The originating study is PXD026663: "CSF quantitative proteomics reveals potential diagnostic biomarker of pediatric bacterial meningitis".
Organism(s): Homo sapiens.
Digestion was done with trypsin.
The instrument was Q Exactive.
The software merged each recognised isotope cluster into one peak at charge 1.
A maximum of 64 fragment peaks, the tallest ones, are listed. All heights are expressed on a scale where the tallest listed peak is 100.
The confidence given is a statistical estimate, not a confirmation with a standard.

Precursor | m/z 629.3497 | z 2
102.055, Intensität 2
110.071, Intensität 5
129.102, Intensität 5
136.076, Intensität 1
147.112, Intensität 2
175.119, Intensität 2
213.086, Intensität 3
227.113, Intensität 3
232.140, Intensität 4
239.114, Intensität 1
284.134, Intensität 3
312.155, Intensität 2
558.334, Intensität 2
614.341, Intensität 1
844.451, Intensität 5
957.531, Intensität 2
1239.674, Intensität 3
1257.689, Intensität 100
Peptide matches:
  (cam)-SRLPVSLSEGR (doubtful)
Measured neutral mass: 1256.685 Da
Assignments:
102.055, Intensität 2 "imm E"
110.071, Intensität 5 "n/a"
129.102, Intensität 5 "n/a"
136.076, Intensität 1 "n/a"
147.112, Intensität 2 "n/a"
175.119, Intensität 2 "y1"
213.086, Intensität 3 "n/a"
227.113, Intensität 3 "n/a"
232.140, Intensität 4 "y2"
239.114, Intensität 1 "n/a"
284.134, Intensität 3 "b2-NH3"
312.155, Intensität 2 "n/a"
558.334, Intensität 2 "n/a"
614.341, Intensität 1 "n/a"
844.451, Intensität 5 "y8"
957.531, Intensität 2 "y9"
1239.674, Intensität 3 "n/a"
1257.689, Intensität 100 "precursor"